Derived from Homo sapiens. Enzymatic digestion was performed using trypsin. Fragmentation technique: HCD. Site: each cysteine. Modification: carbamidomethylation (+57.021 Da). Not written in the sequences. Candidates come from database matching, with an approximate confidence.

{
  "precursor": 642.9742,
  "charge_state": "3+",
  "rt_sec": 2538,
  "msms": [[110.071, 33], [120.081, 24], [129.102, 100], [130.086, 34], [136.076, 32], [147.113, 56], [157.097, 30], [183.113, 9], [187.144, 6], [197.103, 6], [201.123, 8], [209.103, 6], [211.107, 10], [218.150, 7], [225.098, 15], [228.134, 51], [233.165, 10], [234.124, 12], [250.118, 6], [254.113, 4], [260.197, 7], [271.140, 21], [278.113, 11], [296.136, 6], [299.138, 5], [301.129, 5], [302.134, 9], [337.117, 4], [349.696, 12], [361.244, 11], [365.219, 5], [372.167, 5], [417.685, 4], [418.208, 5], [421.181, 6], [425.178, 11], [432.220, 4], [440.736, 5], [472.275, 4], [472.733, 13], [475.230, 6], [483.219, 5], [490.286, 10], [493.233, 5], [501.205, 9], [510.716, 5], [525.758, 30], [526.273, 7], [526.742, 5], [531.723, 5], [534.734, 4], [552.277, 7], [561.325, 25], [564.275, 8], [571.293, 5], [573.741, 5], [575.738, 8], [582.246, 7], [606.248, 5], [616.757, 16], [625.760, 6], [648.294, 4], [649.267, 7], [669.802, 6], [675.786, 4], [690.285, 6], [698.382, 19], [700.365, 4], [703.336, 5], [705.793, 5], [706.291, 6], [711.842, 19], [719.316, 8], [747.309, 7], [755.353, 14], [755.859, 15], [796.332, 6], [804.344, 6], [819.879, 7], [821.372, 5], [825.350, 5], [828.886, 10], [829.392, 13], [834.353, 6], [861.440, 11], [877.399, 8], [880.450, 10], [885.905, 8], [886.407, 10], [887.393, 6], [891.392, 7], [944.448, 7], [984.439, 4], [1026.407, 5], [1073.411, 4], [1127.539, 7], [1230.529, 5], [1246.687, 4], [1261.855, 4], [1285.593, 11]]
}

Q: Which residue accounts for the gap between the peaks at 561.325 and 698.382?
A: The separation is 137.057, consistent with histidine (H) at residue mass 137.059.

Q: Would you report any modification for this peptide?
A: Yes. Present: carbamylation on the N-terminus.

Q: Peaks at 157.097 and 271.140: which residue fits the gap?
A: Taking the difference yields 114.043, in agreement with asparagine (N), residue mass 114.043.

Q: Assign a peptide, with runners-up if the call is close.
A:
* [Carbamyl]-LNFSHGTHEYHAETIK - secure

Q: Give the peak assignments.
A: 147.113 is y1, 260.197 is y2, 361.244 is y3, 490.286 is y4, 561.325 is y5, 698.382 is y6, 349.696 is y6^2+, 861.440 is y7, 1127.539 is y9, 564.275 is y9^2+, 1285.593 is y11, 711.842 is y12^2+, 755.353 is y13^2+, 828.886 is y14^2+, 885.905 is y15^2+, 157.097 is b1, 271.140 is b2, 418.208 is b3, 719.316 is b12^2+, 834.353 is b14^2+, 130.086 is y1-NH3, 472.275 is y4-H2O, 703.336 is y12-NH3^2+, 819.879 is y14-H2O^2+, 877.399 is y15-NH3^2+, 254.113 is b2-NH3, 825.350 is b14-H2O^2+, 129.102 is a1, 197.103 is SH-CO internal, 209.103 is HA internal, 225.098 is SH internal, 296.136 is HGT internal, 301.129 is YH internal, 302.134 is AET internal, 372.167 is FSH internal, 425.178 is GTHE internal, 501.205 is EYHA internal, 110.071 is imm. H, 120.081 is imm. F, 136.076 is imm. Y, 755.859 is y13^2+ 13C, 829.392 is y14^2+ 13C, 886.407 is y15^2+ 13C

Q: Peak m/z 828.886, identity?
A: At m/z 828.886 the ion is y14^2+, which denotes the last 14 residues (FSHGTHEYHAETIK), charge 2+.

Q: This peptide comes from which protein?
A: Pyruvate kinase PKM (PKM, P14618), residues 74 to 89.

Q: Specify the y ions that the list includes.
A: y1, y2, y3, y4, y5, y6, y7, y9, y11, y12, y13, y14 and y15.